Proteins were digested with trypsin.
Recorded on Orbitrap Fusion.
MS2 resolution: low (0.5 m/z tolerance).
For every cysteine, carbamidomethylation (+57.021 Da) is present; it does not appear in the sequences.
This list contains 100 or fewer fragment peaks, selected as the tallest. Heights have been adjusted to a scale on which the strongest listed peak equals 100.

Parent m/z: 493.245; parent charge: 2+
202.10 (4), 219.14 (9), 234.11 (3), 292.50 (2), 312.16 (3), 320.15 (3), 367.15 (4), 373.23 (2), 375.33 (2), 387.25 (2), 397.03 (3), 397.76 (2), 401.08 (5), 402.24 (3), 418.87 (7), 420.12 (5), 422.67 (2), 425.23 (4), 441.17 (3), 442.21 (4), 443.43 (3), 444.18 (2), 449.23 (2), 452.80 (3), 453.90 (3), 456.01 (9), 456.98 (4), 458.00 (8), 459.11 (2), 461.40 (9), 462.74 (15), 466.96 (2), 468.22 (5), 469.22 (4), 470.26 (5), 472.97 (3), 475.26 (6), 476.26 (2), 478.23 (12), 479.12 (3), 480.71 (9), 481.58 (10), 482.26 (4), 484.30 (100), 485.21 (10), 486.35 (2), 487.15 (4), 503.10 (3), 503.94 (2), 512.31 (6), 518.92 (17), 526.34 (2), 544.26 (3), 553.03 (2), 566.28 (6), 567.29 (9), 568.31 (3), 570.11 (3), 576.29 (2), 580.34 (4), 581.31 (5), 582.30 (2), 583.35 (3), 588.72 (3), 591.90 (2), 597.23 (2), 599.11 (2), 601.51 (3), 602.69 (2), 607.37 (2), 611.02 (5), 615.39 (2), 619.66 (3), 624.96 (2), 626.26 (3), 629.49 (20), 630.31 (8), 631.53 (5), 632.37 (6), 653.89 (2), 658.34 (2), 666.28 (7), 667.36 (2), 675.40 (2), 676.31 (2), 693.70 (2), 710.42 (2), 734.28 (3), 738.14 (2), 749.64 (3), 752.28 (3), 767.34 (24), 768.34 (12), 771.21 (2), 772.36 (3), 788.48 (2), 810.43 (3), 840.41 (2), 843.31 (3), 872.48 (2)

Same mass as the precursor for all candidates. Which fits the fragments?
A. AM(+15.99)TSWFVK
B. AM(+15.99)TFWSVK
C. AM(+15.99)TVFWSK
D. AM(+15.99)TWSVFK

Selected: C, AM(+15.99)TVFWSK. Compare the matched b and y ions: 5 for A, 7 for B, 11 for C and 6 for D.

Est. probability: 0.99
Explained peaks: b2 at 219.14; y2 at 234.11; b3 at 320.15; prec-H2O(2+) at 484.30; b5 at 566.28; y4 at 567.29; y4 13C at 568.31; y5 at 666.28; y5 13C at 667.36; b6-H2O at 734.28; b6 at 752.28; y6 at 767.34; y6 13C at 768.34